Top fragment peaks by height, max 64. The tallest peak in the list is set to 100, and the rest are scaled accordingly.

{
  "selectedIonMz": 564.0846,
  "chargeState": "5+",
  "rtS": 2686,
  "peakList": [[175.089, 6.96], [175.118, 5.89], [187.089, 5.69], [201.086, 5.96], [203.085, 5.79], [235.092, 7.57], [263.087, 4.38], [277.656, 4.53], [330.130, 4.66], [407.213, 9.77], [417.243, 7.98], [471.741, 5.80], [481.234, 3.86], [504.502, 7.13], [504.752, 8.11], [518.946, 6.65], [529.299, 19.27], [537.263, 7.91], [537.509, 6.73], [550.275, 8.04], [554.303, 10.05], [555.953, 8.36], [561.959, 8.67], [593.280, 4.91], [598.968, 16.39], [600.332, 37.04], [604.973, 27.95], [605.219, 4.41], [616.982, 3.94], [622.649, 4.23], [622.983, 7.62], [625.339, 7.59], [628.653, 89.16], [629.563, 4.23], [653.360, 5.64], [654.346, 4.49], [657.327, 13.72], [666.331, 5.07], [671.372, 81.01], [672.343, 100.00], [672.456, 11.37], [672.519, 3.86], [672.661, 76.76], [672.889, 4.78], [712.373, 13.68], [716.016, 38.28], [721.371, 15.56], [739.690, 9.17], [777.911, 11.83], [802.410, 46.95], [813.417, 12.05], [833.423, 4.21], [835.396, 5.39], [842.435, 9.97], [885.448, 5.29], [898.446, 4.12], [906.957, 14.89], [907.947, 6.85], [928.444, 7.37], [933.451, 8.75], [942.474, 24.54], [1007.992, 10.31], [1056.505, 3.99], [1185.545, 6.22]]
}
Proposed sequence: KAITDAAMMAEELKKEQDTSAHLER, 99%
Modifications: none | Formula: C117H198N34O42S2 | Precursor error: +0.8 ppm | Bonds covered: 20 of 24 | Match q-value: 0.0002 | Observed mass: 2815.387 Da | Stretches of unproven order: K1-I3, T4-D5, L23-E24
Assignments: 175.118: y1+, 417.243: y3+, 554.303: y4+, 277.656: y4++, 625.339: y5+, 712.373: y6+, 813.417: y7+, 407.213: y7++, 928.444: y8+, 1056.505: y9+, 1185.545: y10+, 593.280: y10++, 657.327: y11++, 721.371: y12++, 777.911: y13++, 518.946: y13+++, 842.435: y14++, 561.959: y14+++, 906.957: y15++, 604.973: y15+++, 942.474: y16++, 628.653: y16+++, 1007.992: y17++, 716.016: y18+++, 739.690: y19+++, 835.396: y22+++, 529.299: b5+, 600.332: b6+, 671.372: b7+, 802.410: b8+, 933.451: b9+, 833.423: y14-H2O++, 898.446: y15-NH3++, 653.360: b7-H2O+, 654.346: b7-NH3+, 175.089: AM-CO internal, 201.086: AE internal, 203.085: AM internal, 235.092: MM-CO internal, 263.087: MM internal, 330.130: AEE internal

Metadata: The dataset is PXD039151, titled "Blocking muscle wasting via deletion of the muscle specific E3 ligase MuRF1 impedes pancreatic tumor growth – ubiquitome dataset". Sample species: Mus musculus. Proteins were subjected to digestion with trypsin. Setup: Orbitrap Fusion Lumos, HCD.